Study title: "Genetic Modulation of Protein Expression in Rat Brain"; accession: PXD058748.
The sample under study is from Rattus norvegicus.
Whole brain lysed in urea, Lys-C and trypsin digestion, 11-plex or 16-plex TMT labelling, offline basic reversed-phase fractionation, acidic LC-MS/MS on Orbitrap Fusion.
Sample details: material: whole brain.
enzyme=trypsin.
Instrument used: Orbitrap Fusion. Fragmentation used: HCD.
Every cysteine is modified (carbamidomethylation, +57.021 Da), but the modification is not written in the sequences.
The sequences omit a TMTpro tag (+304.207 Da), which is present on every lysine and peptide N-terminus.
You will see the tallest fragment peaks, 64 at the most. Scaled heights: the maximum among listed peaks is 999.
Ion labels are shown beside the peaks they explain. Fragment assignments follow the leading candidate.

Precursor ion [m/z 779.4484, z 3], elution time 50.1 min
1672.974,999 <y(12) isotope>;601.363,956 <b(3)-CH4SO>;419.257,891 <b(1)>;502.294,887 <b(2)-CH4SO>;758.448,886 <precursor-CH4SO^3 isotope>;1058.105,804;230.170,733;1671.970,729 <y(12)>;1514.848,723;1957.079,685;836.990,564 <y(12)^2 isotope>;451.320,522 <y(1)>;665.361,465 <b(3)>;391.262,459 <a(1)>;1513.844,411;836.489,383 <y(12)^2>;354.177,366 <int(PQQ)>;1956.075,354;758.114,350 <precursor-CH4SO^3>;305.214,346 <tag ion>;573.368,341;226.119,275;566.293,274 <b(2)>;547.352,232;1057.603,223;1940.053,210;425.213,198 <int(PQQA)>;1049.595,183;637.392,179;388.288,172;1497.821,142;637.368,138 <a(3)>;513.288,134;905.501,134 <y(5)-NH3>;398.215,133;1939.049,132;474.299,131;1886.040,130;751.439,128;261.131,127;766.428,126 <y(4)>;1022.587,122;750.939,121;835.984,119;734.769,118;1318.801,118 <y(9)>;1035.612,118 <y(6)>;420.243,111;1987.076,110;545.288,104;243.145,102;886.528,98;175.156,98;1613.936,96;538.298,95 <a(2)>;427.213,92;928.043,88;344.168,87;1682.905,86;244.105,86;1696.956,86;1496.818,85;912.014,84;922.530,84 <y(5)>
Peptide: NM[Oxidation]VPQQALVIREGEK
Assignment confidence: 99%
Mods: oxidation on M2 | Molecular formula: C89[13C]14H176N24[15N]4O30S | Calculated mass: 2335.3179 Da | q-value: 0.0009 | Measured neutral mass: 2335.323 Da | Residues whose order the peaks leave open: P4-Q6, A7-V9, E12-E14